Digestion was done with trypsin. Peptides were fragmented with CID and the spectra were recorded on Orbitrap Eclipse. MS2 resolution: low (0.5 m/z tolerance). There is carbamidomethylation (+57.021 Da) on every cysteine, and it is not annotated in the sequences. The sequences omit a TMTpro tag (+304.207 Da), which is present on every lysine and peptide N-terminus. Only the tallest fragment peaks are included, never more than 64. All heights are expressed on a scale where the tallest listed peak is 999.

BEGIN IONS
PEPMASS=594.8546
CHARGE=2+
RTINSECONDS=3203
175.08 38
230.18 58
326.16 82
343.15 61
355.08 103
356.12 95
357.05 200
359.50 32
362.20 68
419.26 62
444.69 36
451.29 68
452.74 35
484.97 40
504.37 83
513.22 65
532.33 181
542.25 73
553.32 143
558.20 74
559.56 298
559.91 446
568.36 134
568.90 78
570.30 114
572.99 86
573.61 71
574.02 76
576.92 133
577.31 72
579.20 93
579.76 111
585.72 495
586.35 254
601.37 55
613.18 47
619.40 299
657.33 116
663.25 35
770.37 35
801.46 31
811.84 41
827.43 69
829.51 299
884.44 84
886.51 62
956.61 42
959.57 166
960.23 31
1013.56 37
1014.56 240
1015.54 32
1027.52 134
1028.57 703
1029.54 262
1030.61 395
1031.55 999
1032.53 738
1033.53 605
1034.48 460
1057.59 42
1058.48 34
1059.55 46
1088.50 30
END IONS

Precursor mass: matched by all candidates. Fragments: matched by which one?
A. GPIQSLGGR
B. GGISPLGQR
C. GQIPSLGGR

(B)
How many b and y ions does each candidate match? 4 for A, 12 for B and 5 for C.

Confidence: 99%
Fragment matches:
585.72 p-H2O 2+
619.40 b4
829.51 b6
1014.56 b8
532.33 b3
553.32 y5-NH3
657.33 y6
570.30 y5
504.37 a3
827.43 y8
362.20 b1
419.26 b2
886.51 b7
343.15 y3-NH3
601.37 b4-H2O
175.08 y1
770.37 y7
1015.54 b8 M+1
801.46 a6